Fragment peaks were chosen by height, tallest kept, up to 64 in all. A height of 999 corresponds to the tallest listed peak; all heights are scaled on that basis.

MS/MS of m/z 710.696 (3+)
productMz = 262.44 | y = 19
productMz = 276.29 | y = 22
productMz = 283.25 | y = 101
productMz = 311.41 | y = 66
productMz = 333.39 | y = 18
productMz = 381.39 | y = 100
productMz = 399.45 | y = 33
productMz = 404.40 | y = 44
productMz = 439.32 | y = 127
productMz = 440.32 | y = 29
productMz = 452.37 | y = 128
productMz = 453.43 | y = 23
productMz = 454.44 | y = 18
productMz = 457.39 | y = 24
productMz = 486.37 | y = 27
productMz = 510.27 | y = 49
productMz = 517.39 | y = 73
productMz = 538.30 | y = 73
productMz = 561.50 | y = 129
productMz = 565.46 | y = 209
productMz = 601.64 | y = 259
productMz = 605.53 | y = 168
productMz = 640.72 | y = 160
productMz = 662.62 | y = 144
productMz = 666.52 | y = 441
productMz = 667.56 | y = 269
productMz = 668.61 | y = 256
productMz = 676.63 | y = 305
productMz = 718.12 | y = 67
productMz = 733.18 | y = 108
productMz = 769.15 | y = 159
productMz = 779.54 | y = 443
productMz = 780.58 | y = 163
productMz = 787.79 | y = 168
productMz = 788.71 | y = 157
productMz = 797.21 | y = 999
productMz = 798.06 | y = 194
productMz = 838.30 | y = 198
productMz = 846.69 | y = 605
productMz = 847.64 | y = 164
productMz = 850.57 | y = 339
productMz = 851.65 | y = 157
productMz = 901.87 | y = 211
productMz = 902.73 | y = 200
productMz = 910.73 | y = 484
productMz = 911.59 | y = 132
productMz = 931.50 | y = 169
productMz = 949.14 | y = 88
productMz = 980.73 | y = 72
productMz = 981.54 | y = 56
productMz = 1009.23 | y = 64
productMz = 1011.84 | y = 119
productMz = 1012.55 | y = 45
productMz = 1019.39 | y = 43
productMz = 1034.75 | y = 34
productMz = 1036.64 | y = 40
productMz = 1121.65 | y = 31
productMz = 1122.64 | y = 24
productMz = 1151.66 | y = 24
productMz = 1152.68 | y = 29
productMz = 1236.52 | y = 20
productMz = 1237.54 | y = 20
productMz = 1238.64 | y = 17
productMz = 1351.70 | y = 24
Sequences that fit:
- IGFKYSGPEDDAAITLAFSK | 99%
Modifications: none | Chemical formula: C98H148N22O31 | Theoretical neutral mass: 2129.0681 Da | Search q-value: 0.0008 | Protein: DNA topoisomerase 2-alpha (TOP2A, O42130) | Protein positions: 637-656 | Organism: Gallus gallus
Fragment matches:
381.39	y3 +FSK
452.37	y4 +A
565.46	y5 +L
283.25	y5²⁺
666.52	y6 +T
779.54	y7 +I
1036.64	y10 +DAA
1151.66	y11 +D
718.12	y14²⁺ +GPE
980.73	y18²⁺
1009.23	y19²⁺ +G
605.53	b11²⁺
1351.70	b13 +AA
676.63	b13²⁺
733.18	b14²⁺ +I
949.14	b18²⁺
640.72	b12²⁺ or y12²⁺
850.57	y8 or b8
453.43	y4+i
780.58	y7+i

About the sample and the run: Species of origin: Gallus gallus. enzyme=trypsin. Measurements were performed with LTQ Orbitrap Velos as the instrument. Fragment tolerance: 0.5 m/z.